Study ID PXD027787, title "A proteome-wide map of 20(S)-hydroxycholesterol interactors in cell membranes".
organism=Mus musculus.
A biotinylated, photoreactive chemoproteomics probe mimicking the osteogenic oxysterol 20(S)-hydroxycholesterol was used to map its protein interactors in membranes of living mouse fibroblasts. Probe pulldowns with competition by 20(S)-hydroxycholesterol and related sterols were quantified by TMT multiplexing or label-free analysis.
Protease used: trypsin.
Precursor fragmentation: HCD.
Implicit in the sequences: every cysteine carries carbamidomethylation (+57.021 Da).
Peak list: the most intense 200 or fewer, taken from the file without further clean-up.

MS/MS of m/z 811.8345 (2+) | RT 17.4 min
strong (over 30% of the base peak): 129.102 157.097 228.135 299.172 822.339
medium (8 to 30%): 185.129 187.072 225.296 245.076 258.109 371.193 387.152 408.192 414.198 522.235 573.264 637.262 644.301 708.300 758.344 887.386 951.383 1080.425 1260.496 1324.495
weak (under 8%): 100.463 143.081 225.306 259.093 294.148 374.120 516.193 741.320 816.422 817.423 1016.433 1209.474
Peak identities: y2 (294.148) | y3 (408.192) | y4 (522.235) | y5 (637.262) | y6 (708.300) | y7 (822.339) | y8 (951.383) | y9 (1080.425) | y10 (1209.474) | y11 (1324.495) | b1 (157.097) | b2 (228.135) | b3 (299.172) | b4 (414.198) | y5-CH4SO (573.264) | y6-CH4SO (644.301) | y7-CH4SO (758.344) | y8-CH4SO (887.386) | y9-CH4SO (1016.433) | y11-CH4SO (1260.496) | a1 (129.102) | int AA (143.081) | int AD (187.072) | int DE (245.076) | int AAD (258.109) | int EE (259.093) | int DEE (374.120) | int AADE (387.152)
Assignment: (+43.01)-LAADEEENADNNM(+15.99)K (probable)
Formula: C62H99N19O30S
Precursor error: +1.1 ppm
Bonds covered: 12 of 13
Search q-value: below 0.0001
Organism: Mus musculus
Observed mass: 1621.654 Da